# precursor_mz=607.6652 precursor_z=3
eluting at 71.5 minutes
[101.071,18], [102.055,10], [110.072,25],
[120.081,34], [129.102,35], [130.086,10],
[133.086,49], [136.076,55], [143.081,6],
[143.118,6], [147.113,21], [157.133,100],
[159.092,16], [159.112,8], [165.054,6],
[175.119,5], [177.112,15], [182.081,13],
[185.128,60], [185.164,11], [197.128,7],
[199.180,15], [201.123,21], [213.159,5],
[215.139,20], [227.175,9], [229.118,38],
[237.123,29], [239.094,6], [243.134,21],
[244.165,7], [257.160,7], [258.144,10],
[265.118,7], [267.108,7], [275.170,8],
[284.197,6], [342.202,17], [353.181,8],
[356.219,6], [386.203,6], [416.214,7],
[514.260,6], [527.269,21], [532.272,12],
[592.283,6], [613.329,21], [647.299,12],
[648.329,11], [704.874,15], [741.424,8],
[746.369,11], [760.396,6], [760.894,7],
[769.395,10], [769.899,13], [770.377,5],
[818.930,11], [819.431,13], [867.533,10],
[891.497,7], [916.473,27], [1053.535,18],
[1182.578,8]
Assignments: y1 at 147.113 | y2 at 275.170 | y4 at 532.272 | y5 at 647.299 | y6 at 746.369 | y8 at 916.473 | y9 at 1053.535 | y9 2+ at 527.269 | y10 at 1182.578 | y11 2+ at 648.329 | y12 2+ at 704.874 | y13 2+ at 769.395 | y14 2+ at 818.930 | b2 at 185.128 | b3 at 284.197 | y1-H2O at 129.102 | y1-NH3 at 130.086 | y2-H2O at 257.160 | y2-NH3 at 258.144 | y3-NH3 at 386.203 | y4-H2O at 514.260 | y13-H2O 2+ at 760.396 | a2 at 157.133 | int. LV-CO at 185.164 | int. II-CO at 199.180 | int. VE-CO at 201.123 | int. LV at 213.159 | int. EI-CO at 215.139 | int. II at 227.175 | int. VE at 229.118 | int. EI at 243.134 | int. EH at 267.108 | int. LVE at 342.202 | int. EII at 356.219 | imm(Q) at 101.071 | imm(E) at 102.055 | imm(H) at 110.072 | y13-H2O 2+ isotope at 760.894 | y13 2+ isotope at 769.899 | y14 2+ isotope at 819.431
Best match: ALVEIIEHGLVDEQQK
Estimated confidence: very strong
Mass error: +3.2 ppm
Intensity explained: 67%
Bonds covered: 12 of 15
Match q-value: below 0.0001

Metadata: The biological material was derived from Drosophila melanogaster. The sample was digested using trypsin. Which instrument and fragmentation? Q Exactive and HCD.